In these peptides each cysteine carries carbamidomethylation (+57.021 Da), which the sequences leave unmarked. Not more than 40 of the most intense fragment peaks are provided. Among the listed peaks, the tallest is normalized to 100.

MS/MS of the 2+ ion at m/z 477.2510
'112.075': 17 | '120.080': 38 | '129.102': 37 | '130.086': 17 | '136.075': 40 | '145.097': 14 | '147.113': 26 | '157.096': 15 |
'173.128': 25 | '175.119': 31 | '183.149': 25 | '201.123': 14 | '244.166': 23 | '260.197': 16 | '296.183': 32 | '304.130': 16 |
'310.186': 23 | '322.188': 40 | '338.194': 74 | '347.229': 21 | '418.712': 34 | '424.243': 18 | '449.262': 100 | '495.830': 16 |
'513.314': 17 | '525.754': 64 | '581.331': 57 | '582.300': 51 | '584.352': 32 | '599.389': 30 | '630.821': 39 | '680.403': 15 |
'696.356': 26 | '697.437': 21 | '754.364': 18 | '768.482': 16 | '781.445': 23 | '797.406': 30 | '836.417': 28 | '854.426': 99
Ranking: {"VGTDSFSLK": "99%"}
Elemental formula: C42H68N10O15 | Calculated mass: 952.4866 Da | Intensity explained: 35% | Protein match: Uncharacterized protein (Rv1251c, O50466) | Observed mass: 952.487 Da
Explained peaks: 147.113 y1, 260.197 y2, 347.229 y3, 581.331 y5, 696.356 y6, 797.406 y7, 854.426 y8, 157.096 b2, 130.086 y1-NH3, 836.417 y8-H2O, 418.712 y8-H2O 2+, 129.102 a2, 120.080 Imm-F

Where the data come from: The sample derives from Mycobacterium tuberculosis H37Rv. The proteins had been digested by trypsin. The data come from Orbitrap Eclipse.